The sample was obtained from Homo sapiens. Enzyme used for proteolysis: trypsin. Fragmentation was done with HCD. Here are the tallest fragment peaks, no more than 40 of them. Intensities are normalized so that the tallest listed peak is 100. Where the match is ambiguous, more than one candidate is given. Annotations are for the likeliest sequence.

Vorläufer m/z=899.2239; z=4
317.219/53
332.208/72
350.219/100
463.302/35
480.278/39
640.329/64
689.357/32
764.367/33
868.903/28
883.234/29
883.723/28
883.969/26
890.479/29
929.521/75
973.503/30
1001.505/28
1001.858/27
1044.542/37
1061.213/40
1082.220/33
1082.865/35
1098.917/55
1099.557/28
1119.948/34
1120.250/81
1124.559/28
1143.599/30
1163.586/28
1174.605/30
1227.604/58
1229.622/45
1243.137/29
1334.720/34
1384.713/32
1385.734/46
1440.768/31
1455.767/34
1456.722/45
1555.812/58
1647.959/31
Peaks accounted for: y3 at 317.219 | y4 at 480.278 | y11 at 1334.720 | y14 at 1647.959 | y16++ at 929.521 | y21++ at 1174.605 | y22++ at 1243.137 | y25++ at 1385.734 | y28+++ at 1044.542 | y29+++ at 1082.220 | b3 at 350.219 | b4 at 463.302 | b16++ at 868.903 | b3-H2O at 332.208
Ranking:
#1 HVIILM[Oxidation]TDGLHNM[Oxidation]GGDPITVIDEIRDLLYIGK: 0.90
Modifications: oxidation on M6 and oxidation on M13
Calculated monoisotopic mass: 3592.8633 Da
Matched intensity: 39%
Protein match: Complement factor B (CFB, P00751)
Location: 382-413
Protein's organism: Homo sapiens
Residues the ladder does not order: H1-I3, L5-T7, D8-L10, N12-D16, P17-I18, T19-I21, D22-L28, I30-K32